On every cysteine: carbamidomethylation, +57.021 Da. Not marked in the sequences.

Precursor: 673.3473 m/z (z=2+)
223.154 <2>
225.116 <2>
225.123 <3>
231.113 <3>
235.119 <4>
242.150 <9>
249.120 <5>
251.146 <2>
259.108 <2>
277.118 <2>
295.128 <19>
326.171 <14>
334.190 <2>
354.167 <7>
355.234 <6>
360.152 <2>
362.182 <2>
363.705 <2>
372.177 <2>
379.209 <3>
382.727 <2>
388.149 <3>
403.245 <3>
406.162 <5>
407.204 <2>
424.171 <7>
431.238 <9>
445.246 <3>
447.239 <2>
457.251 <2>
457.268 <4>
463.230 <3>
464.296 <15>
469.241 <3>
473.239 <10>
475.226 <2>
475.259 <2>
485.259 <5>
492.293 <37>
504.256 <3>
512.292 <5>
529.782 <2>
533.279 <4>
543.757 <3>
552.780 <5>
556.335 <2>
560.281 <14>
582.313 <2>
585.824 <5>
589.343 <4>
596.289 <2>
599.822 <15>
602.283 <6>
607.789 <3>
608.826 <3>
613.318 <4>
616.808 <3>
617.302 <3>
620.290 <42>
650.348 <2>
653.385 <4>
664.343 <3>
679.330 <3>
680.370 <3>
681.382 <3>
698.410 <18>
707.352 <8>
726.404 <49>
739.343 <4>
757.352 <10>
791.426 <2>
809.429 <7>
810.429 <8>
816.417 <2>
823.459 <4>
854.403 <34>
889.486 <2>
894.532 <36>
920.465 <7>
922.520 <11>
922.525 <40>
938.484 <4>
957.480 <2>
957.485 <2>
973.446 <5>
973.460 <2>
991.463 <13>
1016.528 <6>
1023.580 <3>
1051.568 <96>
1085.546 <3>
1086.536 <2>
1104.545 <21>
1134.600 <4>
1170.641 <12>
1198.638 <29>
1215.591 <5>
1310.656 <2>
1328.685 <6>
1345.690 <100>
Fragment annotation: 295.128 y2 +FE | 424.171 y3 +E | 620.290 y5 +PV | 757.352 y6 +H | 854.403 y7 +P | 991.463 y8 +H | 1104.545 y9 +L | 552.780 y9 2+ | 616.808 y10 2+ +Q | 242.150 b2 +LQ | 355.234 b3 +L | 492.293 b4 +H | 589.343 b5 +P | 726.404 b6 +H | 363.705 b6 2+ | 823.459 b7 +P | 922.525 b8 +V | 1051.568 b9 +E | 1198.638 b10 +F | 599.822 b10 2+ | 277.118 y2-H2O | 406.162 y3-H2O | 602.283 y5-H2O | 739.343 y6-H2O | 973.446 y8-H2O | 1086.536 y9-H2O | 225.123 b2-NH3 | 464.296 a4 | 698.410 a6 | 894.532 a8 | 1170.641 a10 | 664.343 prec-H2O 2+ | 1345.690 prec | 235.119 int. HP | 326.171 int. PVE | 334.190 int. HPV | 372.177 int. HPH | 379.209 int. QLH | 431.238 int. PHPV | 463.230 int. HPVE | 473.239 int. PVEF | 485.259 int. LHPH | 560.281 int. PHPVE | 707.352 int. PHPVEF
Sequence: LQLHPHPVEFE
Certainty: 99%
PTMs: none
Theoretical neutral mass: 1344.6826 Da
Precursor error: -1.9 ppm
Matched intensity: 79%
Bonds covered: 10 of 10
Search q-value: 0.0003
Protein: Glutamine synthetase (glnA, A0A0H3C9D7)
Organism: Caulobacter vibrioides
Specificity: one end was not made by the enzyme
Order taken from the database: none

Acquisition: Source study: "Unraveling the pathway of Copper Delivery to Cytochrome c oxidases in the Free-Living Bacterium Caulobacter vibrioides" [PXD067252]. Organism(s): Caulobacter vibrioides NA1000. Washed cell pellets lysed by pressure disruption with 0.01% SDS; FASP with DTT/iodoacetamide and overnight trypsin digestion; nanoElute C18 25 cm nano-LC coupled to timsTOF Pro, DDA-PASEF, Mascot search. Recorded for this sample: strain: NA1000; material: whole cells. Proteolysis was carried out with trypsin. Acquisition instrument: timsTOF Pro.